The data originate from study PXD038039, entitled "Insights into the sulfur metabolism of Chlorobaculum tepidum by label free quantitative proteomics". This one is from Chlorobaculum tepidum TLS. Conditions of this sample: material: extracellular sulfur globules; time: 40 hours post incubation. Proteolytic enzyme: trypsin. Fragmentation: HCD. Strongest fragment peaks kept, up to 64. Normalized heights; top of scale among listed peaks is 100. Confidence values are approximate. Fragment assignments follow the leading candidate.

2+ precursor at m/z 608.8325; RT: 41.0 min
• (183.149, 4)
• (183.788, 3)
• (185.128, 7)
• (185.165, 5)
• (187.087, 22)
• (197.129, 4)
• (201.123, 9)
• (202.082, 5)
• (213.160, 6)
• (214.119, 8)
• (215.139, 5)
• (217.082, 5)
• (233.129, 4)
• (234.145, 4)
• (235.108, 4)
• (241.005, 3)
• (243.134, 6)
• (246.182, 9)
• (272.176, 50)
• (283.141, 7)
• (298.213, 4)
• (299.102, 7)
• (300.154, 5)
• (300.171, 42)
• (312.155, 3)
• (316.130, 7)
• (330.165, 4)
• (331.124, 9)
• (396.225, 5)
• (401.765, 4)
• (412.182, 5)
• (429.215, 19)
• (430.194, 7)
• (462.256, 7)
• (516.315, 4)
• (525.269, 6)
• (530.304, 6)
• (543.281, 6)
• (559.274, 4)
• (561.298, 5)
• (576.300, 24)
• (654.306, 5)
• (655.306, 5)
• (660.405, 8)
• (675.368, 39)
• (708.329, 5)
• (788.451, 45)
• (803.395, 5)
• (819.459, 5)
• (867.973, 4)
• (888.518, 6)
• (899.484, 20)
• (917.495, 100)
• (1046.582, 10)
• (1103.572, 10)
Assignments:
246.182	y2+ +VK
462.256	y4+ +SE
576.300	y5+ +N
675.368	y6+ +V
788.451	y7+ +I
917.495	y8+ +E
1103.572	y9+ +W
300.171	b2+ +LW
429.215	b3+ +E
559.274	y5-NH3+
899.484	y8-H2O+
543.281	y9-H2O++
272.176	a2+
185.165	internal IV-CO
202.082	internal NS
213.160	internal IV
214.119	internal VN
215.139	internal EI-CO
217.082	internal SE
243.134	internal EI
316.130	internal WE
331.124	internal NSE
430.194	internal VNSE
Sequence: LWEIVNSEVK [0.99]
Mods: none
Error: +0.4 ppm
Backbone bonds with an ion: 7 of 9
Organism: Chlorobaculum tepidum
Observed mass: 1215.650 Da